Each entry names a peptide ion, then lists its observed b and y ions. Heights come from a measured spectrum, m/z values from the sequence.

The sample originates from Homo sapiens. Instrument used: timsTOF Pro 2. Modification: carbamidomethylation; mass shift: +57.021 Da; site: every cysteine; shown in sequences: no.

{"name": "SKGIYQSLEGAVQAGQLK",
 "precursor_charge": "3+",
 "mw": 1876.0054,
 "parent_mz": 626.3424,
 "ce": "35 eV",
 "masses": [260.197, 372.224, 382.701, 386.240, 388.255, 445.277, 500.775, 503.764, 516.314, 532.275, 549.303, 567.793, 617.327, 644.373, 677.362, 681.357, 743.441, 746.394, 764.394, 814.478, 831.446, 865.957, 871.500, 877.478, 1000.542, 1006.520, 1063.542, 1113.626, 1134.579, 1200.658, 1233.647],
 "heights": [15, 15, 20, 34, 13, 32, 15, 20, 15, 10, 11, 12, 15, 100, 28, 14, 52, 10, 81, 10, 7, 11, 91, 18, 9, 7, 14, 9, 25, 3, 1],
 "annotation": ["y2", "y7++", "b7++", "b4", "y3", "y4", "y10++", "b9++", "y5", "b10++", "b5", "b11++", "b12++", "y6", "b6", "b13++", "y7", "y14++", "b7", "y8", "y16++", "b17++", "y9", "b8", "y10", "b9", "b10", "y11", "b11", "y12", "b12"]}

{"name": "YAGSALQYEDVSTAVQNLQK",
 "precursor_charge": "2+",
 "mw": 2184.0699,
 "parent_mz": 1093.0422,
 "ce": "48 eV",
 "masses": [379.161, 388.255, 450.198, 502.298, 563.282, 630.357, 691.341, 729.425, 800.462, 854.404, 901.510, 983.447, 988.542, 1087.611, 1098.474, 1197.542, 1202.638, 1284.574, 1331.680, 1385.622, 1456.659, 1494.743],
 "heights": [43, 35, 99, 100, 56, 41, 88, 57, 51, 31, 24, 28, 90, 30, 20, 45, 25, 36, 24, 46, 48, 44],
 "annotation": ["b4", "y3", "b5", "y4", "b6", "y5", "b7", "y6", "y7", "b8", "y8", "b9", "y9", "y10", "b10", "b11", "y11", "b12", "y12", "b13", "b14", "y13"]}

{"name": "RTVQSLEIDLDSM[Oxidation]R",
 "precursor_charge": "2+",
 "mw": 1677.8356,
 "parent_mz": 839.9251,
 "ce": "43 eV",
 "masses": [409.186, 637.297, 685.399, 814.442, 865.408, 927.526, 1042.553, 1107.535, 1155.637, 1270.664, 1504.731],
 "heights": [92, 67, 55, 83, 39, 15, 100, 67, 80, 64, 41],
 "annotation": ["y3", "y5", "b6", "b7", "y7", "b8", "b9", "y9", "b10", "b11", "b13"]}

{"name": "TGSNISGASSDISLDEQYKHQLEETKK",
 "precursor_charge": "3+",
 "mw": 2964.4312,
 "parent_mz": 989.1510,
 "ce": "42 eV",
 "masses": [360.151, 473.235, 560.267, 617.289, 688.326, 862.390, 875.483, 977.417, 1012.542, 1052.531, 1096.047, 1139.563, 1166.556, 1203.593, 1247.109, 1303.651],
 "heights": [54, 61, 74, 100, 61, 53, 90, 29, 10, 46, 60, 20, 81, 64, 50, 73],
 "annotation": ["b4", "b5", "b6", "b7", "b8", "b10", "y7", "b11", "y8", "y17++", "y18++", "y19++", "b22++", "y21++", "y22++", "y23++"]}

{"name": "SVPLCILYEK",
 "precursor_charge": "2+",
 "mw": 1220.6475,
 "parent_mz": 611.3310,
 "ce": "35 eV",
 "masses": [276.155, 439.219, 552.303, 557.275, 665.387, 783.443, 825.417, 938.502, 1035.554],
 "heights": [21, 15, 18, 12, 32, 10, 100, 64, 74],
 "annotation": ["y2", "y3", "y4", "b5", "y5", "b7", "y6", "y7", "y8"]}

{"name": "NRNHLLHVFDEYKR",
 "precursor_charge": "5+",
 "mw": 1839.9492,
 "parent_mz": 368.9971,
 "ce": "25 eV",
 "masses": [443.244, 466.277, 547.275, 710.347, 857.415, 885.480, 956.484],
 "heights": [73, 67, 100, 50, 24, 54, 30],
 "annotation": ["b7++", "y3", "y8++", "y5", "y6", "b7", "y7"]}

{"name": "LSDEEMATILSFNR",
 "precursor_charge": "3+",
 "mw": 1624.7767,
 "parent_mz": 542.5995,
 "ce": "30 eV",
 "masses": [436.230, 445.193, 523.262, 574.235, 636.346, 705.276, 749.430, 776.313, 850.478, 877.361, 921.515],
 "heights": [46, 49, 72, 84, 78, 100, 65, 26, 47, 54, 82],
 "annotation": ["y3", "b4", "y4", "b5", "y5", "b6", "y6", "b7", "y7", "b8", "y8"]}

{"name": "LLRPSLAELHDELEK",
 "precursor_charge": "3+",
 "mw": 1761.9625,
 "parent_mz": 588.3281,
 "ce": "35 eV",
 "masses": [276.155, 376.245, 383.277, 385.688, 389.239, 440.766, 442.230, 518.282, 542.269, 565.838, 567.361, 623.351, 633.309, 680.445, 687.872, 690.854, 744.414, 751.482, 768.904, 770.368, 808.936, 825.446, 880.525, 883.452, 993.609, 1012.495, 1083.532, 1196.616],
 "heights": [15, 39, 36, 54, 16, 7, 32, 19, 34, 22, 27, 96, 52, 60, 100, 32, 33, 34, 25, 39, 28, 23, 75, 14, 36, 5, 28, 6],
 "annotation": ["y2", "b7++", "b3", "y6++", "y3", "b8++", "y7++", "y4", "y9++", "b10++", "b5", "b11++", "y5", "b6", "b12++", "y12++", "b13++", "b7", "y13++", "y6", "b14++", "y14++", "b8", "y7", "b9", "y8", "y9", "y10"]}